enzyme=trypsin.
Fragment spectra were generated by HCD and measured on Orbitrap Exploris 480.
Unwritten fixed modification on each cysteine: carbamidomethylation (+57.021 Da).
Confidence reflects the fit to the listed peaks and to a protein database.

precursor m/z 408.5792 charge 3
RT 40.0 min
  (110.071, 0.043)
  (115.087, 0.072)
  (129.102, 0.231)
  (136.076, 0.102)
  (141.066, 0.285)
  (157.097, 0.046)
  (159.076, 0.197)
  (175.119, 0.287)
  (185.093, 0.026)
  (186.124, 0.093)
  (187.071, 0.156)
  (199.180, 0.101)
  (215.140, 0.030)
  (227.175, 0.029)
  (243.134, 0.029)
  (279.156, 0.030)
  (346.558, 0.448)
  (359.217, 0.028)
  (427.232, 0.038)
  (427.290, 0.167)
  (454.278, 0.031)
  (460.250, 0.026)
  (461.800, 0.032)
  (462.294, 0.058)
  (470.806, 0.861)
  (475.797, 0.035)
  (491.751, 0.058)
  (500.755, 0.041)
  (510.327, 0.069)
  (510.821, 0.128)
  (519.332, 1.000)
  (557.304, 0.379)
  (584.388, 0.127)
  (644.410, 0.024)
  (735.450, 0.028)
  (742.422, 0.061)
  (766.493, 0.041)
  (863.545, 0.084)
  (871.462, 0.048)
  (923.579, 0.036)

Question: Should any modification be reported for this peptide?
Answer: None.

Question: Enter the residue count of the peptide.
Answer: It has 11 residues.

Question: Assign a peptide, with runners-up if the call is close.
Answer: ADPSLRPALKR
Confidence in the match: 99%

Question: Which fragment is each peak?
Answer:
175.119,y1 +R
584.388,y5
427.290,y7++ +LR
470.806,y8++ +S
519.332,y9++ +P
346.558,y9+++
187.071,b2 +AD
923.579,y8-NH3
461.800,y8-H2O++
462.294,y8-NH3++
510.327,y9-H2O++
510.821,y9-NH3++
159.076,a2
157.097,int(PS-CO)
185.093,int(PS)
454.278,int(PSLR)
Probable second peptide in the scan: ILEEGKPAVDR, 3+, precursor 409.56. Ions: b2 227.175, y4 460.250, y5 557.304, y7 742.422, y8 871.462